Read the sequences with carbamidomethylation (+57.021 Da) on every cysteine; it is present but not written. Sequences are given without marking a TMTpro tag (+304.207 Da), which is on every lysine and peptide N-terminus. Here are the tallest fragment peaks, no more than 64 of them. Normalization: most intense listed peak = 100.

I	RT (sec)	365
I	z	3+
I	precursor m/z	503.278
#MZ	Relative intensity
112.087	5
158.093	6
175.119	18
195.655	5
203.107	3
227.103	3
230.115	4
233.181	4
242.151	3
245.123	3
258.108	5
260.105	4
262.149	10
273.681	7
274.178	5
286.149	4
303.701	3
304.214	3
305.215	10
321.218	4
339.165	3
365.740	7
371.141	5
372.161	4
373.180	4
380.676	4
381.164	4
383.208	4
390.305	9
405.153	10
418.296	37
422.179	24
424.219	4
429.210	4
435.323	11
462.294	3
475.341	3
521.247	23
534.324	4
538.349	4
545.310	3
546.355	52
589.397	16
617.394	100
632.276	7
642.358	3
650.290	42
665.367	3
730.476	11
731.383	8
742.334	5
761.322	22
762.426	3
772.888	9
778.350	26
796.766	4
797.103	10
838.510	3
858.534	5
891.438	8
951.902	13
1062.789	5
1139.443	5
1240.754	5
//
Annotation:
* 175.119 = y1
* 262.149 = y2
* 422.179 = y3
* 521.247 = y4
* 650.290 = y5
* 778.350 = y6
* 891.438 = y7
* 418.296 = b1
* 546.355 = b2
* 617.394 = b3
* 730.476 = b4
* 858.534 = b5
* 158.093 = y1-NH3
* 245.123 = y2-NH3
* 405.153 = y3-NH3
* 632.276 = y5-H2O
* 761.322 = y6-NH3
* 380.676 = y6-H2O++
* 381.164 = y6-NH3++
* 390.305 = a1
* 589.397 = a3
* 242.151 = int LQ
* 258.108 = int QE
* 260.105 = int VC
* 112.087 = immonium R-NH3
* 305.215 = tag ion
Possible sequences:
1. LQALQEVCSR (confident)
Elemental formula: C57[13C]7H111N17[15N]2O20S | Share of listed intensity explained: 72% | Residues the ladder does not order: none

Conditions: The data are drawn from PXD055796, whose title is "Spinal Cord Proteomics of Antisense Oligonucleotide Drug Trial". Organism of origin: Homo sapiens. Sample details: run type: fraction series; material: spinal cord tissue; extract: high-pH reversed-phase peptide fraction; fraction: 87. Proteolysis was carried out with trypsin. Acquisition details: instrument Orbitrap Astral, fragmentation HCD.